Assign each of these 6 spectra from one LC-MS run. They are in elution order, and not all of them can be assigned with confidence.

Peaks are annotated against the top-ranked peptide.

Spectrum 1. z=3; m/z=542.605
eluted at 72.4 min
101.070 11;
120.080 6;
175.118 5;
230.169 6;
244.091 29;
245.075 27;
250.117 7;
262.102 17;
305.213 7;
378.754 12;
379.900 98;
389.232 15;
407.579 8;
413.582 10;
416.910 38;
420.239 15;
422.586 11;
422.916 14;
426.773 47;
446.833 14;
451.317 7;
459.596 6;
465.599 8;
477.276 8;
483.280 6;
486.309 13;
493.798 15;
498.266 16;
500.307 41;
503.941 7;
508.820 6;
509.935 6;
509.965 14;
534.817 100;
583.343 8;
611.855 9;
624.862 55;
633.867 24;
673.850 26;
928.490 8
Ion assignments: 534.82 [b4-H3PO4++], 426.77 [b2++], 500.31 [b3++], 244.09 [y2-H2O], 245.08 [y2-NH3], 673.85 [b6-H2O++], 633.87 [b6-H3PO4++], 262.10 [y2], 420.24 [b1], 101.07 [imm. Q], 583.34 [b5-H3PO4++], 305.21 [whole tag], 120.08 [imm. F]
Best hit: [+304.2071]-DK[+304.2071]FS[+79.9663]PTQD
Confidence in the match: almost certain, 99%

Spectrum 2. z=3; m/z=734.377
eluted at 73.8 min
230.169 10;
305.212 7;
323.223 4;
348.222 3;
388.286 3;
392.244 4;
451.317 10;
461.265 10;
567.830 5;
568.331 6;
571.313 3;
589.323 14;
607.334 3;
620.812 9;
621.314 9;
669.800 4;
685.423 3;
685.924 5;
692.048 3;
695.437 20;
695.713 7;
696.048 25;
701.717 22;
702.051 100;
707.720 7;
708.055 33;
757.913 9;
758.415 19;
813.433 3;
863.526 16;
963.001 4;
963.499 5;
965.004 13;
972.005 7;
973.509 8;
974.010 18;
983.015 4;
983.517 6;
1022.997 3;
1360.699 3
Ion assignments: 701.72 [precursor-H3PO4+++], 695.44 [y3], 863.53 [y5], 589.32 [b3-H3PO4], 461.27 [b2-H3PO4], 451.32 [y1], 757.91 [y11++], 621.31 [b9-H3PO4++ isotope], 620.81 [b9-H3PO4++], 305.21 [whole tag], 568.33 [y7++ isotope], 567.83 [y7++], 392.24 [b1], 669.80 [b9++], 348.22 [y3++], 813.43 [y12-NH3++]
Best hit: [+304.2071]-SS[+79.9663]QPPADRDPAPFK[+304.2071]
Confidence in the match: highly likely, 95%

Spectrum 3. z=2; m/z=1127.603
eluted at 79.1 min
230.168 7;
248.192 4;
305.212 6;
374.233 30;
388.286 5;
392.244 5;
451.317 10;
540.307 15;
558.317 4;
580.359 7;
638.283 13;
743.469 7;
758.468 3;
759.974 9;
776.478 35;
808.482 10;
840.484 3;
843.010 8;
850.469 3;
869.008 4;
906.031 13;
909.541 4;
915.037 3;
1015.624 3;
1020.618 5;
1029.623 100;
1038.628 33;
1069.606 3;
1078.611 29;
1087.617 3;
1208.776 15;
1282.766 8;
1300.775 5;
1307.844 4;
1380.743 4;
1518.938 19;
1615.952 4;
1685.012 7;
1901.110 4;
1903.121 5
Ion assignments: 776.48 [y4], 1078.61 [precursor-H3PO4++], 1518.94 [y8], 1208.78 [y5], 638.28 [b3-H3PO4], 451.32 [y1], 759.97 [y8++], 843.01 [y10-H3PO4++], 743.47 [int(PNVK[+304.2071])], 580.36 [y2], 1685.01 [y10-H3PO4], 305.21 [whole tag], 1380.74 [b7-H3PO4], 1307.84 [y6], 758.47 [y4-H2O]
Best hit: [+304.2071]-S[+79.9663]PS[+79.9663]PNVK[+304.2071]PVEK[+304.2071]
Confidence in the match: almost certain, 99%

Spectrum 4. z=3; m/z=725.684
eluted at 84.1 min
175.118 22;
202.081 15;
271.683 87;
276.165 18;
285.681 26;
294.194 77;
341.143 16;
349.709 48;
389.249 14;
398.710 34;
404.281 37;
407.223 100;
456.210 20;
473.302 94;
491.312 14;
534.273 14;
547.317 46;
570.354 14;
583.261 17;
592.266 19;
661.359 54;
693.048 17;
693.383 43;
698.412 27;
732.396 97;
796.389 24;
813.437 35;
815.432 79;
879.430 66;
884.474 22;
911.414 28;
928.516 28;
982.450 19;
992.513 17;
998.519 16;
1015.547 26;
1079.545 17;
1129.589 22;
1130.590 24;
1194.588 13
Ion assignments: 732.40 [y7], 473.30 [b2-H3PO4], 815.43 [y8-CH4SO], 879.43 [y8], 661.36 [y6], 547.32 [y5], 404.28 [b1], 813.44 [b5-H3PO4], 928.52 [y9-CH4SO], 911.41 [b5], 698.41 [b4-H3PO4], 1015.55 [y10-CH4SO], 1130.59 [y11-CH4SO isotope], 796.39 [b4], 175.12 [y1], 884.47 [b6-H3PO4], 1129.59 [y11-CH4SO], 982.45 [b6], 276.17 [y2], 992.51 [y9], 1079.55 [y10], 341.14 [int(PQD)], 998.52 [b7-H3PO4], 202.08 [int(NS)], 389.25 [y3], 570.35 [b3-H3PO4]
Best hit: [+304.2071]-VS[+79.9663]PQDANSLM[+15.9949]ANGTLTR
Confidence in the match: more likely than not, 75%

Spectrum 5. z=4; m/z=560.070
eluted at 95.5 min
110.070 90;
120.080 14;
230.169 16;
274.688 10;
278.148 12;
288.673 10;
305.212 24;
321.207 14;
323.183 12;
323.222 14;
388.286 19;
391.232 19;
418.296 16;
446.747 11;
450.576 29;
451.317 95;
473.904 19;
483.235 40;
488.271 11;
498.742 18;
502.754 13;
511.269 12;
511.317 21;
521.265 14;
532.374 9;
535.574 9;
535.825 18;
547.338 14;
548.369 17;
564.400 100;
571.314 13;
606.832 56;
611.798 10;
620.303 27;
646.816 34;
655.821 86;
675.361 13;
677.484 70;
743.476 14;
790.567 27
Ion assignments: 564.40 [y2], 451.32 [y1], 110.07 [imm. H], 655.82 [b10++], 677.48 [y3], 606.83 [b10-H3PO4++], 483.24 [b11+++], 646.82 [b10-H2O++], 790.57 [y4], 620.30 [b9++], 305.21 [whole tag], 535.83 [precursor-H3PO4++++ isotope], 498.74 [b6-H2O++], 571.31 [b9-H3PO4++], 675.36 [b11-H3PO4++], 323.18 [b3-H3PO4++], 288.67 [b2++], 535.57 [precursor-H3PO4++++]
Best hit: [+304.2071]-RDS[+79.9663]LGTPGAAHLIIK[+304.2071]
Confidence in the match: more likely than not, 75%
Close rivals: [+304.2071]-RDSLGT[+79.9663]PGAAHLIIK[+304.2071] - less likely, 20%
Localization is not certain.

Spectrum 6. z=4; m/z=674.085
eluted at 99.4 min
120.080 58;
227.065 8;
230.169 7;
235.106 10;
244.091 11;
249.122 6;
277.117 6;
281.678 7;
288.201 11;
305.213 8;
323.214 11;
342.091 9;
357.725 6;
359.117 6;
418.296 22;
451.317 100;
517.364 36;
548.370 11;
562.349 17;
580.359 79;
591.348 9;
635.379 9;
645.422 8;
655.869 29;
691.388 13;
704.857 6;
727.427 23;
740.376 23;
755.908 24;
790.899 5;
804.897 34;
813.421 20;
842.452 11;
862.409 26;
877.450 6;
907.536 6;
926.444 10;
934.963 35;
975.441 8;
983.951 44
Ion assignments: 451.32 [y1], 580.36 [y2], 120.08 [imm. F], 983.95 [b14++], 517.36 [b2], 934.96 [b14-H3PO4++], 804.90 [b11++], 655.87 [b9-H3PO4++], 862.41 [b12++], 755.91 [b11-H3PO4++], 740.38 [b10++], 727.43 [y3], 418.30 [b1], 813.42 [b12-H3PO4++], 562.35 [y2-H2O], 691.39 [b10-H3PO4++], 842.45 [y4], 244.09 [int(DQ)], 926.44 [b13++], 591.35 [b8-H3PO4++], 975.44 [b14-NH3++], 305.21 [whole tag], 281.68 [y2-H2O++], 704.86 [b9++], 877.45 [b13-H3PO4++], 249.12 [int(FE-CO)], 277.12 [int(FE)], 359.12 [int(DQD)]
Best hit: [+304.2071]-LVPVERNS[+79.9663]EAEDQDFEK[+304.2071]
Confidence in the match: highly likely, 90%

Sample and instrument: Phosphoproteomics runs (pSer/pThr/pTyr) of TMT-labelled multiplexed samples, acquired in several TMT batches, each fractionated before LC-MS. Experimental condition: fraction: 5. Proteins were cut into peptides with trypsin. The spectra were recorded with HCD fragmentation.